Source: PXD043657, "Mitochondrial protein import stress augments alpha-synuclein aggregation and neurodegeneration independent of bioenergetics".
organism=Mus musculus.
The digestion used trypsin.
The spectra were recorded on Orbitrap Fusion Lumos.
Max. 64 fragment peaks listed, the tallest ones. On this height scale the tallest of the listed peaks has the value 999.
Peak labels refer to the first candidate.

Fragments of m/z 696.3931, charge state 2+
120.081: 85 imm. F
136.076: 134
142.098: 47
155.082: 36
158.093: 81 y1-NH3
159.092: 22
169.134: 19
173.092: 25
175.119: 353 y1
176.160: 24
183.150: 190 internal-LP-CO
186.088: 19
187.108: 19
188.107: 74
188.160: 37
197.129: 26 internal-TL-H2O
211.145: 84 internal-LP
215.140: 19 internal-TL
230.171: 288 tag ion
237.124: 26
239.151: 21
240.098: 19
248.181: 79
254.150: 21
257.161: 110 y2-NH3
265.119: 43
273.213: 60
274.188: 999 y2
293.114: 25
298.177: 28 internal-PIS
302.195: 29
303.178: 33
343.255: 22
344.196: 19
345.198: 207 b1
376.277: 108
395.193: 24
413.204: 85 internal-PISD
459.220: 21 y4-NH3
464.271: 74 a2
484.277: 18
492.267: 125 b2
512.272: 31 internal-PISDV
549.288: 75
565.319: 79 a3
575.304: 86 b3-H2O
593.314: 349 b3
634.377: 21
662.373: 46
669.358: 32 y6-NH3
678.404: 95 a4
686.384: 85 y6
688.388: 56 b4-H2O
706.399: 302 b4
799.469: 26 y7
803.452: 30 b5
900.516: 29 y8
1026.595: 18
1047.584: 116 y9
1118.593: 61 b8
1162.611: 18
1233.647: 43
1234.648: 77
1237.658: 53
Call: (tmt)-DFTLPISDVR (99%)
Formula: C60[13C]4H103N14[15N]O19; Intensity explained: 75%; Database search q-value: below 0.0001; Protein's organism: Mus musculus; Stretches of unproven order: I6-D8